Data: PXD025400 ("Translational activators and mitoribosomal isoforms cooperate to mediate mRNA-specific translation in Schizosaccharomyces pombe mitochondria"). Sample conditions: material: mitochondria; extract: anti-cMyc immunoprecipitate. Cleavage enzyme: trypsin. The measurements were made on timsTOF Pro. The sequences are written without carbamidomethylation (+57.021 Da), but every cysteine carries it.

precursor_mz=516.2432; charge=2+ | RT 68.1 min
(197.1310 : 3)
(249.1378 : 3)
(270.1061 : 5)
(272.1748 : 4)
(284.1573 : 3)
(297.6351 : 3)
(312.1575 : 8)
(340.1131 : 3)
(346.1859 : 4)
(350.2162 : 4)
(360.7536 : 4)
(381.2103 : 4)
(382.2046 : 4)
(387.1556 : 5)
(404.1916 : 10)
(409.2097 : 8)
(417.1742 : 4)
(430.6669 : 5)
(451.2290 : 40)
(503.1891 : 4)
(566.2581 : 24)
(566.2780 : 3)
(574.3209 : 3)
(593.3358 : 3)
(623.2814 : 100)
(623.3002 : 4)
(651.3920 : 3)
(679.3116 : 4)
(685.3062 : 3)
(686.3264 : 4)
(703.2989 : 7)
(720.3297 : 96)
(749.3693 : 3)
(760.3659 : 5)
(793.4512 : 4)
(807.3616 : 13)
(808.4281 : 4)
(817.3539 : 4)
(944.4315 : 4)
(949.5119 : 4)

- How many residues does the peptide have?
  Peptide length = 9 residues.

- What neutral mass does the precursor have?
  1030.472 Da = 2 × (m/z − 1.00728).

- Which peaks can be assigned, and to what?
  a2 (197.1310), a3 (284.1573), b3 (312.1575), y7^2+ (404.1916), b4 (409.2097), y3 (451.2290), y4 (566.2581), y5 (623.2814), y6-NH3 (703.2989), y6 (720.3297), y7 (807.3616)

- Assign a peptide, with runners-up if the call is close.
  1. (-17.03)-QLSPGDFER | 99%

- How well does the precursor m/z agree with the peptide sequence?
  Referenced to the computed m/z of 516.2433, the error is -0.1 ppm.

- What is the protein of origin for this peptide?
  Nucleolar protein 56 (nop56, O94514), residues 137 to 145.